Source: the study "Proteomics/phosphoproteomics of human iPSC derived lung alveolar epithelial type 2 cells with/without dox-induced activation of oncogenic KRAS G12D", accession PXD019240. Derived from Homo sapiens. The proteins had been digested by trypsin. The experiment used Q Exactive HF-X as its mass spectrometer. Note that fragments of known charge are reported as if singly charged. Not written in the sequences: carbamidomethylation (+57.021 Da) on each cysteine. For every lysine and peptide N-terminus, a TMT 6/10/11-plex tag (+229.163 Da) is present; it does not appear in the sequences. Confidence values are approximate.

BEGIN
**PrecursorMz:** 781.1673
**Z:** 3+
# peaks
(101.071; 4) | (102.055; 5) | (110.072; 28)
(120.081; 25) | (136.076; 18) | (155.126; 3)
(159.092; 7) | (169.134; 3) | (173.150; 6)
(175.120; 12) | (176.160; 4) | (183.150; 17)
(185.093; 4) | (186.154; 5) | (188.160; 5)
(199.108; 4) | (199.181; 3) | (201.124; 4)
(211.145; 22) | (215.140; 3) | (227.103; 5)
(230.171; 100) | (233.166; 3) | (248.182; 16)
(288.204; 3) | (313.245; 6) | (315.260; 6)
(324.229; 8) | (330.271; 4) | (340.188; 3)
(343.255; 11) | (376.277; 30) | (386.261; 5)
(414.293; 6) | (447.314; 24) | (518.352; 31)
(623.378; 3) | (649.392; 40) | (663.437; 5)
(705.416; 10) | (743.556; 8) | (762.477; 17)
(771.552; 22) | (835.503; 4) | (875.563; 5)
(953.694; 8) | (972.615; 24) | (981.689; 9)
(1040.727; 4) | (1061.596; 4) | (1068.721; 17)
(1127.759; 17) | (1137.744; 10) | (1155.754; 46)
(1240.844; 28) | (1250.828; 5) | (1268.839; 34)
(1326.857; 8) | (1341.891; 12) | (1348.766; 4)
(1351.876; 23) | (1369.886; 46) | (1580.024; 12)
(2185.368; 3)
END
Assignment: LAKPLSSLTPLIMAAK
Probability correct: 99%
Competing matches: nothing close
PTMs: only the fixed ones
Formula: C100[13C]12H196N21[15N]3O26S
Calculated mass: 2340.4787 Da
Precursor error: +0.6 ppm
Cleavages seen: 14 of 15
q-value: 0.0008
Measured neutral mass: 2340.480 Da
Residues whose order the peaks leave open: P4-L5
Annotation: {"183.150": "int. PL-CO", "199.108": "int. TP", "201.124": "int. LS", "211.145": "int. PL", "215.140": "int. LT", "230.171": "whole tag", "315.260": "a1", "324.229": "int. PLI", "343.255": "b1", "376.277": "y1", "414.293": "b2", "447.314": "y2", "518.352": "y3", "649.392": "y4", "743.556": "a3", "762.477": "y5", "771.552": "b3", "875.563": "y6", "953.694": "a5", "972.615": "y7", "981.689": "b5", "1040.727": "a6", "1068.721": "b6", "1127.759": "a7", "1137.744": "b7-H2O", "1155.754": "b7", "1240.844": "a8", "1250.828": "b8-H2O", "1268.839": "b8", "1341.891": "a9", "1351.876": "b9-H2O", "1369.886": "b9", "1580.024": "b11"}